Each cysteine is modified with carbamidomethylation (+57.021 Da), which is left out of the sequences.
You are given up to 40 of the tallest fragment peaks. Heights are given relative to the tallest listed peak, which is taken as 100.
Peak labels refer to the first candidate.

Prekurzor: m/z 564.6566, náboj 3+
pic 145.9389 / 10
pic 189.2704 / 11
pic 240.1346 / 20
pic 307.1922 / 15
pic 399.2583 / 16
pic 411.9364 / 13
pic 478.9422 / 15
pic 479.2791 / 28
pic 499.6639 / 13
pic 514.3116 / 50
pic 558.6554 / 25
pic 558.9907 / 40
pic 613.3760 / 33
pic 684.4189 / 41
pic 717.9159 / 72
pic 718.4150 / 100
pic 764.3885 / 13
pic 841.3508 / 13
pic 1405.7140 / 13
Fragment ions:
514.3116 → y5
613.3760 → y6
307.1922 → y6(2+)
684.4189 → y7
399.2583 → y8(2+)
717.9159 → y14(2+)
240.1346 → b2-H2O
558.6554 → precursor-H2O(3+)
558.9907 → precursor-NH3(3+)
718.4150 → y14(2+) 13C
Call: EKPQQGQVLAVGPGKR
Posterior probability: 90%
Molecular formula: C73H126N24O22 | Calculated monoisotopic mass: 1690.9479 Da | Bond coverage: 5 of 15 | From protein: Co-chaperonin GroES (groS1, A0A0D8FX15) | Taxon: Ferrimicrobium acidiphilum | Residues the ladder does not order: E1-K2, P3-V8, G12-R16

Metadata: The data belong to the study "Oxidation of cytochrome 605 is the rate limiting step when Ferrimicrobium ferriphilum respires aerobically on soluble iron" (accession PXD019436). Taxon: Ferrimicrobium acidiphilum DSM 19497. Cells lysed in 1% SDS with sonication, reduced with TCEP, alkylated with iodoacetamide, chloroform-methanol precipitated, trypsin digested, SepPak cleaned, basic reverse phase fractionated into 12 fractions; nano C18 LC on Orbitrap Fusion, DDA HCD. Experimental condition: strain: DSM 19497; material: cells. Cleavage enzyme: trypsin. The measurements used Orbitrap Fusion as the mass spectrometer and HCD for fragmentation.